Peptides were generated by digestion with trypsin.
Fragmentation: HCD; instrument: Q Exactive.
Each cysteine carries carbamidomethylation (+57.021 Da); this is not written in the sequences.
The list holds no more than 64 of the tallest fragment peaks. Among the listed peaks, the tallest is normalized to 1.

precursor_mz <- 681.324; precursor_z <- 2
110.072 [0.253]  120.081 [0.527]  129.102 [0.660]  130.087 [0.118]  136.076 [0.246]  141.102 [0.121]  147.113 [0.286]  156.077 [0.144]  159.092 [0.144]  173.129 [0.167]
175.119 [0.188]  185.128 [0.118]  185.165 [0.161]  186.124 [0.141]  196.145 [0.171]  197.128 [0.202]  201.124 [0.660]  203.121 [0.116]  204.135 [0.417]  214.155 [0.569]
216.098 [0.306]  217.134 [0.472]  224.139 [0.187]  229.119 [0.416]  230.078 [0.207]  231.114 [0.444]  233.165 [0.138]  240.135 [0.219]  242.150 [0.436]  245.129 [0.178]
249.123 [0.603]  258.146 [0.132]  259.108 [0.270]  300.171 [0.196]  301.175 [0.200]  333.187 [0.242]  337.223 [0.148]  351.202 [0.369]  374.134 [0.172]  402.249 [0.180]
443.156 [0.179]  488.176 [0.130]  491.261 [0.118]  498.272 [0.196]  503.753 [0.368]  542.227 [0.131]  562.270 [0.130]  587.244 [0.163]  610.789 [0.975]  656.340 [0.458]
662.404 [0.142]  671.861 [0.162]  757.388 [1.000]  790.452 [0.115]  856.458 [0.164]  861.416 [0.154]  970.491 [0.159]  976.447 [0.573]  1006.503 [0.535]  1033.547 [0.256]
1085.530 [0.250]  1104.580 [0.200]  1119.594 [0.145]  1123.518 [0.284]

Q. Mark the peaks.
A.
| m/z | ion |
|---|---|
| 147.113 | y1 |
| 204.135 | y2 |
| 351.202 | y3 |
| 498.272 | y4 |
| 656.340 | y6 |
| 757.388 | y7 |
| 856.458 | y8 |
| 970.491 | y9 |
| 1085.530 | y10 |
| 129.102 | y1-H2O |
| 130.087 | y1-NH3 |
| 186.124 | y2-H2O |
| 259.108 | b2-H2O |
| 374.134 | b3-H2O |
| 488.176 | b4-H2O |
| 587.244 | b5-H2O |
| 249.123 | a2 |
| 240.135 | internal VTG-H2O |
| 258.146 | internal VTG |
| 120.081 | imm F |

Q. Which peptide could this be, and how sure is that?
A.
1) EFDNVTGTFFGK | 0.99